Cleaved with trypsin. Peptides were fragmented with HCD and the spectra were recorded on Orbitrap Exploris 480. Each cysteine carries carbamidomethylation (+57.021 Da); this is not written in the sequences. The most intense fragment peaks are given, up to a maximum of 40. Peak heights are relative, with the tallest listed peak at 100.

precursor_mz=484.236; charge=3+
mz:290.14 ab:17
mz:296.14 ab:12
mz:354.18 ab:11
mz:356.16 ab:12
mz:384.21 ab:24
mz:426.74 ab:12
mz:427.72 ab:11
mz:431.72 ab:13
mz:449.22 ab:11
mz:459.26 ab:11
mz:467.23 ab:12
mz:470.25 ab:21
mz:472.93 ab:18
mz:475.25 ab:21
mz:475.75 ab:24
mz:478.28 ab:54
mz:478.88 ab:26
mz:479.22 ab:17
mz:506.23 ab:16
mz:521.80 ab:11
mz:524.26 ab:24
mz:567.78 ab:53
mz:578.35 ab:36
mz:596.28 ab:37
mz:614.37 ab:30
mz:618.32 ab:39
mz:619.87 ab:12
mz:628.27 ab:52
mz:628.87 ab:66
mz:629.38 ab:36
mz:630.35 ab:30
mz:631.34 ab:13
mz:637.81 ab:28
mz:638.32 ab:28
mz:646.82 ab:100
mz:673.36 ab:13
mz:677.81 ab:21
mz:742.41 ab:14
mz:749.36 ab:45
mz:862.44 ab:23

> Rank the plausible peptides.
SAGTSGQLMAKEDR
Conf.: firm, 99%

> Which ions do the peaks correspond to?
y12++ 646.82
y10++ 567.78
y6 749.36
y5 618.32
y12-H2O++ isotope 638.32
y12-H2O++ 637.81
y9++ 524.26
y7 862.44
y2 290.14
y7++ 431.72

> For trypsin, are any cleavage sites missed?
The sequence shows 1: after K11.

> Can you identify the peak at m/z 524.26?
You are looking at y9++ at m/z 524.26, which corresponds to the last 9 residues (GQLMAKEDR), charge 2+.

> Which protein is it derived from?
Large ribosomal subunit protein uL2 (rplB, Q1D772), residues 158 to 171.